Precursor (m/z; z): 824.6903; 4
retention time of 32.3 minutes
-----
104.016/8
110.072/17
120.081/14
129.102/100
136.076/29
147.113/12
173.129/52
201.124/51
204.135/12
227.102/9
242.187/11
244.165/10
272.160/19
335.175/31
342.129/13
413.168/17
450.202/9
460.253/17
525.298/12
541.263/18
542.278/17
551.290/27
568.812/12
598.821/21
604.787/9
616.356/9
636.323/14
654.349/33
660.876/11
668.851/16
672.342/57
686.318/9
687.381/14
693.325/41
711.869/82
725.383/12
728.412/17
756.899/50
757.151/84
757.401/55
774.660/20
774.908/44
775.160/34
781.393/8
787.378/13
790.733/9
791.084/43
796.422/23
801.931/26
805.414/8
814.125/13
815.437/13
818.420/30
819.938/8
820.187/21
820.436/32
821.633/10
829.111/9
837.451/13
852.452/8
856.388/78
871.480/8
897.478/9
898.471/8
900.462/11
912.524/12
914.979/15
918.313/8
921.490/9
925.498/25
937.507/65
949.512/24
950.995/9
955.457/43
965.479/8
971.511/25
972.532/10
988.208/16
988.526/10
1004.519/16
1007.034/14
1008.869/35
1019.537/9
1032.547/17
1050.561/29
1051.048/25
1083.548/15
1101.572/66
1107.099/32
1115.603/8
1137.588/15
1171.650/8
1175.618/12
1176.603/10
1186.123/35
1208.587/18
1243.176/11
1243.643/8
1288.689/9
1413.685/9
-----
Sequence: SIAPEDAKLPPALEIRGDPELKVYGSVDMGK (confidence 99%)
Molecular formula: C146H239N37O47S; Calculated mass: 3294.7170 Da; Mass error: +4.6 ppm; Backbone bonds with an ion: 15 of 30; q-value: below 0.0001; From protein: Uncharacterized protein (Amuc_1828, B2UN35); Species: Akkermansia muciniphila; Residues whose order the peaks leave open: S1-I2, P4-A7, K8-L9, P11-D18, P19-E20, G25-V27
Explained peaks: 129.102: y1-H2O | 136.076: Y immonium | 147.113: y1 | 173.129: a2 | 201.124: b2 | 204.135: y2 | 227.102: internal PE | 242.187: internal KL | 244.165: a3 | 272.160: b3 | 335.175: y3 | 342.129: internal PED | 413.168: internal APED | 450.202: y4 | 541.263: internal PEDAK | 542.278: y10(2+) | 598.821: y11(2+) | 654.349: internal PEDAKL | 693.325: y7 | 711.869: y13(2+) | 756.899: y28(4+) | 757.151: y28(4+) M+1 | 757.401: y28(4+) M+2 | 774.660: y29(4+) | 774.908: y29(4+) M+1 | 775.160: y29(4+) M+2 | 791.084: y22(3+) | 814.125: b23(3+) | 820.187: precursor-H2O(4+) | 820.436: precursor-NH3(4+) | 856.388: y8 | 871.480: y24(3+) | 925.498: b9 | 937.507: b18(2+) | 949.512: b27(3+) | 955.457: y9 | 1008.869: y28(3+) | 1032.547: y29(3+) | 1050.561: b20(2+) | 1083.548: y10 | 1107.099: b21(2+) | 1137.588: y21(2+) | 1186.123: y22(2+)

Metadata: In terms of species, the sample is from Akkermansia muciniphila ATCC BAA-835. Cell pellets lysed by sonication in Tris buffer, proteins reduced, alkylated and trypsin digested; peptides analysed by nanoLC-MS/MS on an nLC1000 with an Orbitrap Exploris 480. Conditions of this sample: strain: MucT (ATCC BAA-835); material: cells; medium: basal medium; treatment: vehicle control; time: 12 h. Digestion protease: trypsin. These are HCD spectra acquired on Orbitrap Exploris 480.